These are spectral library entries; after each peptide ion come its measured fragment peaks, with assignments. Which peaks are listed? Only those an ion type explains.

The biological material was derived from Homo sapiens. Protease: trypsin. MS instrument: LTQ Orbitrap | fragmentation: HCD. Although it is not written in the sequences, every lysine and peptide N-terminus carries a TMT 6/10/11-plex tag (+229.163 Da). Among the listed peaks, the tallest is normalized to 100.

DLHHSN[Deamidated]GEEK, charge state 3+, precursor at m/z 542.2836
110.071 100 immonium H
230.170 32 cleaved tag
298.173 2 b3^2+
322.115 2 int(HSN[Deamidated]-H2O)
340.126 3 int(HSN[Deamidated])
345.197 25 b1
366.703 3 b4^2+
376.276 25 y1
410.219 3 b5^2+
430.287 11 a2
458.282 29 b2
458.727 2 b6-H2O^2+
467.733 2 b6^2+
505.318 6 y2
567.345 19 a3
595.341 32 b3
634.362 3 y3
691.383 22 y4
789.383 1 y5-NH3
806.408 9 y5
893.445 8 y6
Match confidence: 99%